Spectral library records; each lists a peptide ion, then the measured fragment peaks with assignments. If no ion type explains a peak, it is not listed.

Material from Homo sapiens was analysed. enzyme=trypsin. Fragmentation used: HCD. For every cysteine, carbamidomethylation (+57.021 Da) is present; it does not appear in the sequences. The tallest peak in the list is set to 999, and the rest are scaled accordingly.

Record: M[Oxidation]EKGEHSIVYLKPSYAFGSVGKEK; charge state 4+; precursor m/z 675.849
120.080	276	Imm-F
129.102	999	y1-H2O
130.086	105	y1-NH3
136.075	371	Imm-Y
147.112	253	y1
185.091	120	int(PS)
186.123	271	int(KG)
242.185	136	int(LK)
258.144	117	y2-H2O
263.138	153	int(VY)
276.154	98	y2
315.165	121	int(EKG)
348.154	97	int(PSY)
364.654	271	b6++
376.221	94	int(IVY)
399.164	318	b7-H2O++
408.169	561	b7++
419.191	167	int(PSYA)
455.706	192	b8-H2O++
461.270	273	y4
464.711	222	b8++
514.245	267	b9++
560.338	102	y5
595.777	122	b10++
635.324	178	y12++
647.372	126	y6
699.374	111	y13++
704.391	482	y7
851.459	334	y8
886.979	102	y16++
922.496	210	y9
1062.507	114	b19-NH3++
1269.642	385	y12
Estimated confidence: 99%

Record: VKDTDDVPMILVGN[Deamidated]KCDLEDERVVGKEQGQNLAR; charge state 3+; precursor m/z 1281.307
175.119	25	y1
228.170	57	b2
342.184	39	int(PMI)
343.197	49	b3
447.133	62	int(DTDD)
559.270	73	b5
656.284	63	b6-H2O
674.295	179	b6
745.369	77	a7
755.355	48	b7-H2O
773.363	194	b7
786.421	32	y7
792.430	101	y14++
792.931	152	y14++ M+1
971.005	62	y17++
971.507	115	y17++ M+1
1100.574	33	y10
1114.534	31	b10
1172.587	45	y20++
1227.619	39	b11
1230.101	27	y21++
1249.604	47	y22-H2O++
1258.614	190	y22++
1275.639	57	parent-NH3+++
1308.147	98	y23++
1326.675	28	b12
1356.177	43	y24-NH3++
1364.688	205	y24++
1412.718	25	y25-NH3++
1421.238	67	y25++
1486.741	69	y26++
1526.265	46	y27-H2O++
1526.772	130	y27-NH3++
1535.278	999	y27++
1583.863	81	y14
1584.815	192	y28++
1642.312	55	y29++
1699.826	43	y30++
1750.347	29	y31++
1807.877	30	y32++
1940.988	33	y17
Estimated confidence: 99%

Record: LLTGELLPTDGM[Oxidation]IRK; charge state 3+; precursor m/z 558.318
129.103	67	y1-H2O
147.114	43	y1
159.078	65	int(TG)
187.072	50	int(GE)
197.130	45	int(LT-H2O)
199.181	713	a2
215.140	73	int(LT)
227.176	276	b2
243.135	89	int(EL)
288.119	262	int(TGE)
300.157	194	int(GEL)
328.223	45	b3
401.204	322	int(LTGE)
435.247	82	y8-CH4SO++
467.246	412	y8++
486.293	92	a5
496.279	129	b5-H2O
514.290	187	b5
523.789	96	y9++
552.316	68	parent-H2O+++
556.362	48	y5-CH4SO
580.331	56	y10++
609.371	72	b6-H2O
620.359	130	y5
644.855	66	y11++
673.368	66	y12++
691.891	47	y13-CH4SO++
722.444	76	b7-H2O
723.888	235	y13++
735.385	69	y6
780.428	49	y14++
836.427	83	y7
869.488	358	y8-CH4SO
915.473	59	y8-H2O
933.485	999	y8
1046.568	100	y9
Estimated confidence: 99%

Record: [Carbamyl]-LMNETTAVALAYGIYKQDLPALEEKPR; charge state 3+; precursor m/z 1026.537
129.102	509	a1
136.075	96	Imm-Y
157.097	417	b1
226.081	149	int(NE-H2O)
244.092	370	int(NE)
246.090	317	int(MN)
272.171	226	y2
288.137	178	b2
292.127	82	int(AYG)
292.164	155	int(YK)
327.129	105	int(NET-H2O)
334.175	96	int(YGI)
343.197	83	int(TAVA)
345.140	109	int(NET)
355.233	92	int(AVAL)
375.132	348	int(MNE)
400.265	222	y3
402.179	171	b3
405.212	125	int(LAYG)
470.266	89	y8++
529.307	212	y4
531.221	350	b4
658.350	150	y5
715.305	112	b6-H2O
771.432	81	y6
786.342	123	b7-H2O
793.927	84	y13++
842.471	143	y7
878.979	178	y15++
939.523	999	y8
960.510	224	y16++
996.030	217	y17++
1052.610	590	y9
1088.090	381	y19++
1088.591	574	y19++ M+1
1137.626	275	y20++
1167.633	289	y10
1173.139	215	y21++
1223.668	300	y22++
1274.190	267	y23++
1278.668	108	y11-NH3
1295.691	452	y11
1330.209	99	y24-NH3++
1338.719	88	y24++
1395.732	154	y25++
1423.784	383	y12
1461.258	91	y26++
1586.849	473	y13
1699.932	95	y14
1756.951	412	y15
1920.019	161	y16
1921.014	226	y16 M+1
1991.046	157	y17
Estimated confidence: 99%